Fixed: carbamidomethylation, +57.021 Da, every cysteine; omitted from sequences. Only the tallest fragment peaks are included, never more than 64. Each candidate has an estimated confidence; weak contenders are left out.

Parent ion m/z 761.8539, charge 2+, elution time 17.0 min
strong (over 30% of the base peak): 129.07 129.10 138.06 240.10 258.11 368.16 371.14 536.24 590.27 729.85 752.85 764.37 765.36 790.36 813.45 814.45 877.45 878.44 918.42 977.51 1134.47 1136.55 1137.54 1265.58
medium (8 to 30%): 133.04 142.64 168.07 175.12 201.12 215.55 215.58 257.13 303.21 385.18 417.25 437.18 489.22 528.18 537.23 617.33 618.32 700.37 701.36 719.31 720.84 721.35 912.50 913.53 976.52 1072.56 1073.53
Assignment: EQQCVIM(+15.99)AEN(+0.98)RK
ID confidence: fairly confident
Mods: oxidation on M7 and deamidation on N10
Calculated mass: 1521.6916 Da
Error: +1.1 ppm
Bond coverage: 7 of 11
Measured neutral mass: 1521.693 Da
Annotation:
y1-H2O 129.10
imm(C(cam)) 133.04
b2-H2O 240.10
b2 258.11
y2 303.21
b3-H2O 368.16
b4-H2O 528.18
y5 618.32
prec-CH4SO^2+ 729.85
prec-H2O^2+ 752.85
y6 765.36
y7 878.44
y8 977.51
y9 1137.54

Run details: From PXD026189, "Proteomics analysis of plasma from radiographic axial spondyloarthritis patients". The sample is from Homo sapiens. The sample: material: depleted plasma; treatment: adalimumab; clinical group: axial spondyloarthritis, non-responder. Proteins were subjected to digestion with trypsin. Acquired on Q Exactive HF.